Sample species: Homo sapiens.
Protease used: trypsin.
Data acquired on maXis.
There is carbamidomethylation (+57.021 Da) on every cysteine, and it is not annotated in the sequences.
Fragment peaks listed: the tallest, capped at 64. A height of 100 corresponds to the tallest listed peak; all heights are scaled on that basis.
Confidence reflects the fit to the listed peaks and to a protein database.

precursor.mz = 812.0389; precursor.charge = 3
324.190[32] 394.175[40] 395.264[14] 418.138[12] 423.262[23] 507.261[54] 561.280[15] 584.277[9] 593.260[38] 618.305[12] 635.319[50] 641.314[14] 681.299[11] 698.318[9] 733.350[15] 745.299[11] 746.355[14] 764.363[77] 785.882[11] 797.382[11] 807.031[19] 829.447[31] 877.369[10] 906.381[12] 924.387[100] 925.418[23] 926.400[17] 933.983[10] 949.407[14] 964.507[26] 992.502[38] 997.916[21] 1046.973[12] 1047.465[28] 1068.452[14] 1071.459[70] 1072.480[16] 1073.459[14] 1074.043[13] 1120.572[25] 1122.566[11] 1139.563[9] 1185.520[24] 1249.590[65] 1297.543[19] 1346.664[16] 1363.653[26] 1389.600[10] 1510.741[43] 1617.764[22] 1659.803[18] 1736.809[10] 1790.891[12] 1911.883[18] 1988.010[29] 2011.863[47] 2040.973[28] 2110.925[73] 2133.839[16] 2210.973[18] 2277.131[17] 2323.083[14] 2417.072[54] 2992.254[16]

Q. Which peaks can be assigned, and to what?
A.
  394.175 y3 +CSK
  507.261 y4 +I
  635.319 y5 +Q
  764.363 y6 +E
  924.387 y7 +C
  1071.459 y8 +F
  1185.520 y9 +N
  593.260 y9^2
  2011.863 y15
  2110.925 y16 +V
  2323.083 y18 +IV
  324.190 b3 +(pyro)-QIV
  423.262 b4 +V
  829.447 b7 +DKY
  992.502 b8 +Y
  1120.572 b9 +Q
  1249.590 b10 +E
  1363.653 b11 +N
  1510.741 b12 +F
  2040.973 b16
  746.355 y6-18
  906.381 y7-18
  1297.543 y10-17
  997.916 y15-17^2
  1046.973 y16-18^2
  1047.465 y16-17^2
  395.264 a4
  418.138 internal-CEQ

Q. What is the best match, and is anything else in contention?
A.
#1 (pyro)-QIVVDKYYQENFCEQICSK (99%)

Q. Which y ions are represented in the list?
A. y3, y4, y5, y6, y7, y8, y9, y15, y16 and y18.

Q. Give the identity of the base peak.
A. That peak, m/z 924.387, is y7: the last 7 residues (CEQICSK), charge 1+.